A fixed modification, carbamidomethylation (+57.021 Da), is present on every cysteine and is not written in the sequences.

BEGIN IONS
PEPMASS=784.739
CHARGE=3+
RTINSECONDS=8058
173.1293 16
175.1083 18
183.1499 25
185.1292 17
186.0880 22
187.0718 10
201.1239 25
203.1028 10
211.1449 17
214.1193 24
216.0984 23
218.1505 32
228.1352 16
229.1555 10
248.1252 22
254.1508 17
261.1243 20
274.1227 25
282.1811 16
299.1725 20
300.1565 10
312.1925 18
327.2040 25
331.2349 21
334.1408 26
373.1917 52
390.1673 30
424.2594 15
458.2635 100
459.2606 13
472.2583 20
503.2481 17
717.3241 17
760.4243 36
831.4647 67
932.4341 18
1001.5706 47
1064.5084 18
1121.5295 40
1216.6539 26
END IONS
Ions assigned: 218.1505 -> y2, 331.2349 -> y3, 760.4243 -> y7, 831.4647 -> y8, 1001.5706 -> y10, 1216.6539 -> y12, 203.1028 -> b2, 300.1565 -> b3, 201.1239 -> y2-17, 175.1083 -> a2, 299.1725 -> internal-QGL, 390.1673 -> internal-PYE, 503.2481 -> internal-PYEI
Best candidate: TTPYEIACSISQGLADNTVIAK - strong, 90%
Chemical formula: C101H166N26O36S | Monoisotopic mass: 2351.1679 Da | From protein: threonine--tRNA ligase (NEMVEDRAFT_v1g138104, A7SYN7) | Neutral mass: 2351.195 Da

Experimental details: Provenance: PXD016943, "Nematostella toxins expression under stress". The analysed material came from Nematostella vectensis. The study asks how abiotic stress affects venom (toxin) production in the sea anemone Nematostella vectensis from populations along a latitudinal cline. For proteomics, female polyps from a Massachusetts and a North Carolina population were exposed to a combined stress (heat, salinity, UV) or kept at control conditions, and their proteomes were compared by label-free quantification, with control and stress samples run in pairs and technical triplicates. Conditions of this sample: material: whole polyps (3 females pooled); strain: North Carolina population; treatment: control (20 °C, normal conditions). The proteins were cleaved with trypsin. Instrument used: Q Exactive. Fragmentation used: HCD.